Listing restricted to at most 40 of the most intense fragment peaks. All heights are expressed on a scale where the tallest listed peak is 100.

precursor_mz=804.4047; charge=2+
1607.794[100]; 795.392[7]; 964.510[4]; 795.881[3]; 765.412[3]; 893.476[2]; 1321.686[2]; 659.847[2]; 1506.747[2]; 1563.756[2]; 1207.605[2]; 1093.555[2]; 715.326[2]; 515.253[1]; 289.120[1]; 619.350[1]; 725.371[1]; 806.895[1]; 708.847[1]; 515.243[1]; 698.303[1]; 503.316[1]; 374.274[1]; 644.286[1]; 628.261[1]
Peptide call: TGELNEAQFDEKVK [almost certain]
Chemical formula: C69H110N18O26; Monoisotopic mass: 1606.7839 Da; Precursor error: +6.8 ppm; Bond coverage: 9 of 13; Stretches of unproven order: E3-L4, F9-D10, K12-K14
Labelled peaks:
y3	374.274
y4	503.316
y6	765.412
y7	893.476
y8	964.510
y9	1093.555
y10	1207.605
y12^2	725.371
y13	1506.747
b5	515.243
b6	644.286
b7	715.326
b7-NH3	698.303
parent-H2O^2	795.392
parent-NH3^2	795.881
parent	1607.794

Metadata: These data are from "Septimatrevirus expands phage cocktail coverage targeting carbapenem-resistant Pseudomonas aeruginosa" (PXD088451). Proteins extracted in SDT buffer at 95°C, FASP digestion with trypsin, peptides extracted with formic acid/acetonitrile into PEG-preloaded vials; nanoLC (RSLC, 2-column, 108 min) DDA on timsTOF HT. Protease: trypsin. Source instrument: timsTOF HT.